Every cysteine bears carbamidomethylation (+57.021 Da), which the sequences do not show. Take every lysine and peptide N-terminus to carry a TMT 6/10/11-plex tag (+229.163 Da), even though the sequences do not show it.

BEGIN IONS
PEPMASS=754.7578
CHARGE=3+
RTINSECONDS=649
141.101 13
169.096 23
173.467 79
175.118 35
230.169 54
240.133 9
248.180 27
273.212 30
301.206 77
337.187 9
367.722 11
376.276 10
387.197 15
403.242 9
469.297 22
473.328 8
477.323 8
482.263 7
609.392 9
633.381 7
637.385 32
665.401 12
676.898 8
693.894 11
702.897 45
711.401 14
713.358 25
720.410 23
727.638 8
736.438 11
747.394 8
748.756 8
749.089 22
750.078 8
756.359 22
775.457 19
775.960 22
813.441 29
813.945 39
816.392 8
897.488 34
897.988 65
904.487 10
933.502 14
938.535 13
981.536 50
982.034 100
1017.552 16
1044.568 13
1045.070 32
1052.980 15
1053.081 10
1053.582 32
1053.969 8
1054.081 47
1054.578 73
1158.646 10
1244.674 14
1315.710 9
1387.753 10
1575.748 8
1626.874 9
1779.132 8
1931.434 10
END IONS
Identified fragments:
175.118,y1
387.197,y3
713.358,y6
1244.674,y9
1315.710,y10
813.441,y14²⁺
897.488,y16²⁺
981.536,y18²⁺
301.206,b1
469.297,b3
637.385,b5
775.457,b13²⁺
938.535,b16²⁺
1044.568,b18²⁺
1053.582,y7-NH3
273.212,a1
609.392,a5
748.756,p-H2O³⁺
749.089,p-NH3³⁺
240.133,int APA
337.187,int PAPA
230.169,tag ion
775.960,b13²⁺ 13C
813.945,y14²⁺ 13C
897.988,y16²⁺ 13C
982.034,y18²⁺ 13C
Proposed sequence: APAPAPAAAASSKPTQPDR
Chance of being right: 99%
Other possibilities: none in contention
Modified residues: only the fixed ones
Elemental formula: C93[13C]8H166N26[15N]2O30
Precursor mass error: -0.8 ppm
Taxon: Chaetomium thermophilum
Observed mass: 2261.252 Da
Peptide ends: one end was not made by the enzyme
Residues whose order the peaks leave open: P2-A3, P4-A5, P6-A9, S11-K13, P14-Q16, P17-D18

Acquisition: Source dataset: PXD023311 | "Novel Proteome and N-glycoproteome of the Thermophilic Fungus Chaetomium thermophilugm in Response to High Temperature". The sample derives from Thermochaetoides thermophila. Experimental condition: strain: CGMCC 3.17990; material: mycelium; medium: CCM medium; time: 3 days growth; temperature: 30, 50 and 55 °C mixed in one TMT set; fraction: 11. Proteolysis was carried out with trypsin. Instrument: Q Exactive Plus (fragmentation by HCD).